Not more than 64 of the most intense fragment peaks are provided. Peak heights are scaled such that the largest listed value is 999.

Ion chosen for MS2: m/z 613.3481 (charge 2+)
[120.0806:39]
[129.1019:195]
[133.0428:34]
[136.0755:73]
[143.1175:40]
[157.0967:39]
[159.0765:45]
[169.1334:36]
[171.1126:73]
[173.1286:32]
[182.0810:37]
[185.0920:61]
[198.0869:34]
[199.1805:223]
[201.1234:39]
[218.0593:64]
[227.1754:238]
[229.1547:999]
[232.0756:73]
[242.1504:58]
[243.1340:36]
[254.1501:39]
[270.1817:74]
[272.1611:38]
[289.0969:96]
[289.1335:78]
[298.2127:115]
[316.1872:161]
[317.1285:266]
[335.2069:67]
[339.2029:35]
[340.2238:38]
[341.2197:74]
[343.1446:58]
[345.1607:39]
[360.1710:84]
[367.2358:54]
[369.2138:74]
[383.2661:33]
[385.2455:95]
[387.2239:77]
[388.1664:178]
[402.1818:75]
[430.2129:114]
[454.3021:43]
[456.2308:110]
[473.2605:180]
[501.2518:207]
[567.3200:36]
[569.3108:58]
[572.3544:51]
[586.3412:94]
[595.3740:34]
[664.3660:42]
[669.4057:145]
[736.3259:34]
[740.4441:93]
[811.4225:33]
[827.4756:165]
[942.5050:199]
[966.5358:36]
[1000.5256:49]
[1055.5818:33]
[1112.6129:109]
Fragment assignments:
| m/z | ion |
|---|---|
| 143.1175 | a(2) |
| 171.1126 | b(2) |
| 242.1504 | y(2)-H2O |
| 243.1340 | y(2)-NH3 |
| 341.2197 | y(3)-H2O |
| 740.4441 | y(7) |
| 827.4756 | y(8) |
| 942.5050 | y(9) |
| 966.5358 | b(10) |
| 1055.5818 | y(10) |
| 1112.6129 | y(11) |
Proposed peptide: LGLDSGARPVQL
How sure: highly likely
Formula: C53H92N16O17
Mass error: -0.8 ppm
Bond coverage: 6 of 11
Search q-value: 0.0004
Source protein: L-fucose kinase (FCSK, Q8N0W3)
Species: Homo sapiens
Neutral mass: 1224.682 Da

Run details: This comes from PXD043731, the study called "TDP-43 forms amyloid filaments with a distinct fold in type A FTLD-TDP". The biological material was derived from Homo sapiens. Protease used: chymotrypsin. Spectra were acquired by HCD fragmentation; the instrument was Orbitrap Eclipse.